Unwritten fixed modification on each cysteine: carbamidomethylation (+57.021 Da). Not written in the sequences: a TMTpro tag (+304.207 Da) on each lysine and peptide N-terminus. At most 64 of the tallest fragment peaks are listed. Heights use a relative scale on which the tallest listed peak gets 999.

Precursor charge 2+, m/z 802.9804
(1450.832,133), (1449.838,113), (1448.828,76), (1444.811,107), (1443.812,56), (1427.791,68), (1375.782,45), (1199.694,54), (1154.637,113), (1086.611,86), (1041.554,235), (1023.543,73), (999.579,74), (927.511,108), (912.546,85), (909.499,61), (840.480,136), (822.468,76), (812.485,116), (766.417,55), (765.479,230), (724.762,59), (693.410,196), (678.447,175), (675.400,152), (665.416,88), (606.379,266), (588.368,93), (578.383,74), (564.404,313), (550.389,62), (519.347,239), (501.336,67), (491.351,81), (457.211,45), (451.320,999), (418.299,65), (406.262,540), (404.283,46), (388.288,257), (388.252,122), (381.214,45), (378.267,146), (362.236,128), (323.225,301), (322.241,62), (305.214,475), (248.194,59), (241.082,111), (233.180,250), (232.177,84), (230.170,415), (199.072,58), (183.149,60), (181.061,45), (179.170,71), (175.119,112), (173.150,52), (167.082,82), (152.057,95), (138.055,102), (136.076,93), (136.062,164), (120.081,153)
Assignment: TLSSFSNLK (confident, 99%)
Calculated mass: 1603.9431 Da; Intensity explained: 60%; Protein match: Zinc finger protein 296 (Znf296, E9Q6W4); Protein positions: 220-228; Precursor neutral mass: 1603.946 Da; Order taken from the database: none
Ion assignments: Imm-F (120.081) | cleaved tag (305.214) | a1 (378.267) | b1 (406.262) | y1 (451.320) | a2 (491.351) | b2-H2O (501.336) | b2 (519.347) | y2 (564.404) | a3 (578.383) | b3-H2O (588.368) | b3 (606.379) | a4 (665.416) | b4-H2O (675.400) | y3 (678.447) | b4 (693.410) | y4 (765.479) | a5 (812.485) | b5-H2O (822.468) | b5 (840.480) | b6-H2O (909.499) | y5 (912.546) | b6 (927.511) | y6 (999.579) | b7-H2O (1023.543) | b7 (1041.554) | y7 (1086.611) | b8 (1154.637) | y8 (1199.694)

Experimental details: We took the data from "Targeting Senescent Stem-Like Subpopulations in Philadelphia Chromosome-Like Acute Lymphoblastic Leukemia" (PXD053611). The specimen is from Mus musculus. The study looks for mechanisms of therapeutic escape in CRLF2-rearranged Ph-like acute lymphoblastic leukemia patient-derived xenografts treated in vivo with the JAK inhibitor ruxolitinib. Leukemia cells harvested at five treatment timepoints from two xenograft models were combined in one TMT16 phosphoproteomics pool. The pool was fractionated, and each run is one fraction. Conditions of this sample: run type: fraction series; material: leukemia cells from xenograft; health: CRLF2-rearranged Ph-like B-cell acute lymphoblastic leukemia; treatment: ruxolitinib in vivo; extract: TiO2 phosphopeptide enrichment; mixed channels: ruxolitinib 0, 3, 7, 28, 56 days in two xenograft models; fraction: 16. Protein digestion was performed with trypsin. The instrument was Q Exactive HF, and the fragmentation method was HCD.